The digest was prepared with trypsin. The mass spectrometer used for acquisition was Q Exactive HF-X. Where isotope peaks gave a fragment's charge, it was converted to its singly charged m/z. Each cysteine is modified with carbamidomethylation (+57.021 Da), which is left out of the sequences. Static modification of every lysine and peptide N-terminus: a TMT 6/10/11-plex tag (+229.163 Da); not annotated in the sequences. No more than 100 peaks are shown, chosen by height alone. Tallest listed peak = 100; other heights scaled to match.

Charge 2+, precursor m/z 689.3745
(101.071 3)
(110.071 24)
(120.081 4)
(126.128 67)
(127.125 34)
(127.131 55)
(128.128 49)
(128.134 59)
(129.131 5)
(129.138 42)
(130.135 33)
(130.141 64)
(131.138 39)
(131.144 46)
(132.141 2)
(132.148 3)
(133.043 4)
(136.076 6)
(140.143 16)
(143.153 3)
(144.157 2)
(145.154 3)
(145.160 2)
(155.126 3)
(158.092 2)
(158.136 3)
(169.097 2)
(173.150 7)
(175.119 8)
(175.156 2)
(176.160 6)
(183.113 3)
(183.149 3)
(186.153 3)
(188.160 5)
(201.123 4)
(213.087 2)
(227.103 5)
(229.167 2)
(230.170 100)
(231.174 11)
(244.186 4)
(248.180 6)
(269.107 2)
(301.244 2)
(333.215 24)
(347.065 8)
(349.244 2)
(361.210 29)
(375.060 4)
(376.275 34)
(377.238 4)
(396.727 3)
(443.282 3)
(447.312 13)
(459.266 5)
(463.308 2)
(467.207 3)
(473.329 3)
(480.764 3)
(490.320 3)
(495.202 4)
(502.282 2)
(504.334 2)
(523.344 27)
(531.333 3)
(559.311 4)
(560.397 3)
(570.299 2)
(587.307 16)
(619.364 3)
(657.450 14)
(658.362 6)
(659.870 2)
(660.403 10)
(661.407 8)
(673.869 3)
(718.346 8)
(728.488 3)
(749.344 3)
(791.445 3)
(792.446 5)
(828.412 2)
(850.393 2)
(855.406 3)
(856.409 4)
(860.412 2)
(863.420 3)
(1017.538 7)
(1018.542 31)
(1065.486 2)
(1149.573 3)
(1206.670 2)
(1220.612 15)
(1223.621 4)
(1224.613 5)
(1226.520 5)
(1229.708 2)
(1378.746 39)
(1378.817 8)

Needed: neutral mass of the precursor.
With 1.00728 as the proton mass, (m/z − 1.00728) × 2 = 1376.734 Da.

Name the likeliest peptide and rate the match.
MPEMHFK [fairly high, 95%]

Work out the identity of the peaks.
110.07: imm(H), 120.08: imm(F), 126.13: tag reporter, 127.13: tag reporter, 127.13: tag reporter, 128.13: tag reporter, 128.13: tag reporter, 129.13: tag reporter, 129.14: tag reporter, 130.14: tag reporter, 130.14: tag reporter, 131.14: tag reporter, 131.14: tag reporter, 132.14: tag reporter 13C, 132.15: tag reporter 13C, 230.17: tag ion, 231.17: tag ion 13C, 333.22: a1, 361.21: b1, 376.28: y1, 495.20: internal PEMH, 523.34: y2, 559.31: a3, 587.31: b3, 660.40: y3, 661.41: y3 13C, 718.35: b4, 791.45: y4, 855.41: b5, 1017.54: y6